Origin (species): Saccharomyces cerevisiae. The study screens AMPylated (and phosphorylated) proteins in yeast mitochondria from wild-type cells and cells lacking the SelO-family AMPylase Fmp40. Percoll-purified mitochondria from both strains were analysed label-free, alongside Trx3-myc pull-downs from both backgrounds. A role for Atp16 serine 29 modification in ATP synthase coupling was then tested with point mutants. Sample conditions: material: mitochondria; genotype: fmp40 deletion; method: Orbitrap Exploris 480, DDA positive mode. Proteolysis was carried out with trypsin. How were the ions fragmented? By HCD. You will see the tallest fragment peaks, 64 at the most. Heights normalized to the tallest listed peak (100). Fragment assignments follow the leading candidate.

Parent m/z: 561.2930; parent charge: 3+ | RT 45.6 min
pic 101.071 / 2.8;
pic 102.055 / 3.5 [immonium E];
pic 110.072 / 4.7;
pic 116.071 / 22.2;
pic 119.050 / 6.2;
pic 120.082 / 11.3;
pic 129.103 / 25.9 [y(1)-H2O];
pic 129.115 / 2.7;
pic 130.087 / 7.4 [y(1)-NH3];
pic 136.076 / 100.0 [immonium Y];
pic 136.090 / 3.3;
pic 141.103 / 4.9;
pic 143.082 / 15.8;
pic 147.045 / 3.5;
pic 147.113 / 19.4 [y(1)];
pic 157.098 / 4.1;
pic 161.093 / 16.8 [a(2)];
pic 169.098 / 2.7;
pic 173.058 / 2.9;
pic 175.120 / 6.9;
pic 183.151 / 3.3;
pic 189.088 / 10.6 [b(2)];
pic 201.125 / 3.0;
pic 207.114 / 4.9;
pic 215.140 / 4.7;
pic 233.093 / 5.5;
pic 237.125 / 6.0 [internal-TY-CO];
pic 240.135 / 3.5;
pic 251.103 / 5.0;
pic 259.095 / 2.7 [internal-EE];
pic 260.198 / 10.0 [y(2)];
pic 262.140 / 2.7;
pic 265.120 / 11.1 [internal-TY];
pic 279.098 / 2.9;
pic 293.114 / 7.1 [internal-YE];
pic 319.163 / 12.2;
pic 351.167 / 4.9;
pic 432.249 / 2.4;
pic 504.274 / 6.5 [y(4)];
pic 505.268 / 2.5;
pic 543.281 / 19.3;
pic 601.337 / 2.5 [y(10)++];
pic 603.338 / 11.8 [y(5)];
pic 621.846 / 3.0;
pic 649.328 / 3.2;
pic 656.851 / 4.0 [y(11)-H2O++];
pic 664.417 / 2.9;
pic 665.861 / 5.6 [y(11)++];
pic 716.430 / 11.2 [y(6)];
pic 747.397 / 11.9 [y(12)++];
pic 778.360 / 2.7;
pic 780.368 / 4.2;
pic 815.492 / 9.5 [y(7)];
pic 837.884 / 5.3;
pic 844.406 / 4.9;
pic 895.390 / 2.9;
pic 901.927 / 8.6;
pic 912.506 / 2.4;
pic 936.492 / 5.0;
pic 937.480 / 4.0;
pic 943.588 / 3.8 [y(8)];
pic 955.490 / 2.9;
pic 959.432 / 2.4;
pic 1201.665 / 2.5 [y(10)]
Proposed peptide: STYEEEKVLVDEIK 99%
Modifications: none
Precursor error: +6.8 ppm
Neutral mass: 1680.857 Da
Stretches of unproven order: S1-T2, D11-E12